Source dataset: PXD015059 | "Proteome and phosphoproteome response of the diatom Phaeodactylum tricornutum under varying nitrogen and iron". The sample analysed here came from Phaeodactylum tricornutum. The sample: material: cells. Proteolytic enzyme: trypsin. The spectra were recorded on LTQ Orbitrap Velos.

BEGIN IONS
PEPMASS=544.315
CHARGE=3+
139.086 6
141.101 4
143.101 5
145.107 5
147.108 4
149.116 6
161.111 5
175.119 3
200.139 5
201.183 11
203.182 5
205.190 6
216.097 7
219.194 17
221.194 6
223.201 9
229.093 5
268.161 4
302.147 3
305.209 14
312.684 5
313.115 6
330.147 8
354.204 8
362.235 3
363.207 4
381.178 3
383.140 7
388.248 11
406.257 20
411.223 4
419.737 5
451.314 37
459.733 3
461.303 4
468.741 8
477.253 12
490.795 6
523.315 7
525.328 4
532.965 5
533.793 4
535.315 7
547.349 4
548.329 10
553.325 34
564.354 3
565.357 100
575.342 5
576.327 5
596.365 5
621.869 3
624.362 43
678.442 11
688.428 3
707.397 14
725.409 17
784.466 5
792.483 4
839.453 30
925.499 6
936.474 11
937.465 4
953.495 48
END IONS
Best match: (itraq8)-TFATNNINK(itraq8)
ID confidence: 0.99
Mods: an iTRAQ 8-plex tag on the N-terminus and an iTRAQ 8-plex tag on K9; Calculated mass: 1629.9300 Da; Observed mass: 1629.923 Da
Peak identities: {"216.097": "int TN", "229.093": "int NN", "305.209": "whole tag", "406.257": "b1", "451.314": "y1", "525.328": "a2", "535.315": "b2-H2O", "547.349": "y2-H2O", "548.329": "y2-NH3", "553.325": "b2", "565.357": "y2", "596.365": "a3", "624.362": "b3", "678.442": "y3", "707.397": "b4-H2O", "725.409": "b4", "792.483": "y4", "839.453": "b5", "925.499": "a6", "936.474": "b6-NH3", "953.495": "b6"}